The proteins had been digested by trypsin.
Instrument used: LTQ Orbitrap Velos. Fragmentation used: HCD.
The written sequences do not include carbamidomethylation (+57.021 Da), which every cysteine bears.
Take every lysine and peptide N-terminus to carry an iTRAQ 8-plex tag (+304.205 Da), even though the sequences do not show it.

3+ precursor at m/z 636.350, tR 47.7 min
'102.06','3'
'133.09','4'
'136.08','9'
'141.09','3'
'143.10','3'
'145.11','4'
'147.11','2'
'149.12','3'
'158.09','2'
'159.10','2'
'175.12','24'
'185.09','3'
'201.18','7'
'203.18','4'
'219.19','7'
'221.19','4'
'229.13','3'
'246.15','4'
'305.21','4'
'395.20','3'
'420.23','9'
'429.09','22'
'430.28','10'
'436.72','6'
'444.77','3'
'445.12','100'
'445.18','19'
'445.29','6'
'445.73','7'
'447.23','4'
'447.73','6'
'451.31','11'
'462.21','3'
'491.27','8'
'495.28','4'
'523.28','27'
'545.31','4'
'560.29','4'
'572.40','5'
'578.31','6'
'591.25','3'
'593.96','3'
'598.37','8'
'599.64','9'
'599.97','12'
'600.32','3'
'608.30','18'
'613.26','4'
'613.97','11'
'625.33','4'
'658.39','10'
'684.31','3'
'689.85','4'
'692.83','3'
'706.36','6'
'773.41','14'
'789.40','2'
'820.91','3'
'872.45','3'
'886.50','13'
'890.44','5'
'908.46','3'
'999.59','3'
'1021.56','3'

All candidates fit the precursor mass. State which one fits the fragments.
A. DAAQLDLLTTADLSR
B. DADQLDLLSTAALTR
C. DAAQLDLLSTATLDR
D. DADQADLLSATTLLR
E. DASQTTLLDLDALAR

Option E. The counts of b and y ions that match are 4 for A, 3 for B, 4 for C, 3 for D and 14 for E.

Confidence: very strong, 99%
Identified fragments: [(158.09, "y1-NH3"), (175.12, "y1"), (229.13, "y2-NH3"), (246.15, "y2"), (305.21, "intact tag"), (420.23, "b1"), (430.28, "y4"), (491.27, "b2"), (545.31, "y5"), (560.29, "b3-H2O"), (578.31, "b3"), (658.39, "y6"), (706.36, "b4"), (773.41, "y7"), (789.40, "b5-H2O"), (886.50, "y8"), (890.44, "b6-H2O"), (908.46, "b6"), (999.59, "y9"), (1021.56, "b7")]